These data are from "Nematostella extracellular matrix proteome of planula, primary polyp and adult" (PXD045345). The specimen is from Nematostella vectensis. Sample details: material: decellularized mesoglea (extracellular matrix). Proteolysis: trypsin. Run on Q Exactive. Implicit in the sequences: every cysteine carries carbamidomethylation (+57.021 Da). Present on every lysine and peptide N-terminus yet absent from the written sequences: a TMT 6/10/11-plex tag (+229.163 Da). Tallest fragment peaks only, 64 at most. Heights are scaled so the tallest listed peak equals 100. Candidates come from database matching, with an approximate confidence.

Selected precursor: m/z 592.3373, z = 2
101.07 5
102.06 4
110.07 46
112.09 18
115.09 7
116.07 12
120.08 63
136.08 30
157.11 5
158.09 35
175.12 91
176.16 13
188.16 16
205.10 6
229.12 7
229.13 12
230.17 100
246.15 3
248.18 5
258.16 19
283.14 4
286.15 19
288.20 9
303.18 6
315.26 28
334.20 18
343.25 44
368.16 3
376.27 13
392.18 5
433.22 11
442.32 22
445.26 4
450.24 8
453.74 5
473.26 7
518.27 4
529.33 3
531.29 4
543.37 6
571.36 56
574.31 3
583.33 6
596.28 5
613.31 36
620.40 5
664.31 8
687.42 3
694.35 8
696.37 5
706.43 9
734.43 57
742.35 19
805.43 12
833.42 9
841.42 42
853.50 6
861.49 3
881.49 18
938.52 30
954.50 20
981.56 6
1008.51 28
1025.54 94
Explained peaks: y1 (175.12), y2 (246.15), y3 (303.18), y4 (450.24), y5 (613.31), y6 (742.35), y7 (841.42), b1 (343.25), b2 (442.32), b3 (571.36), b4 (734.43), b5 (881.49), b6 (938.52), y1-18 (157.11), y1-17 (158.09), y2-17 (229.13), y3-17 (286.15), y4-17 (433.22), y5-17 (596.28), a1 (315.26), a3 (543.37), a4 (706.43), a5 (853.50), precursor-18^2+ (583.33), int(FG) (205.10), int(VE) (229.12), int(YFG) (368.16), int(VEY) (392.18), immonium E (102.06), immonium R-17 (112.09), immonium F (120.08), immonium Y (136.08), whole tag (230.17)
Possible peptides: {"LVEYFGAR": 0.99}
Modified residues: only the fixed ones; Intensity explained: 67%; Protein match: Cyclic nucleotide-binding domain-containing protein (NEMVEDRAFT_v1g245881, A7SKJ5); Organism: Nematostella vectensis; Precursor neutral mass: 1182.660 Da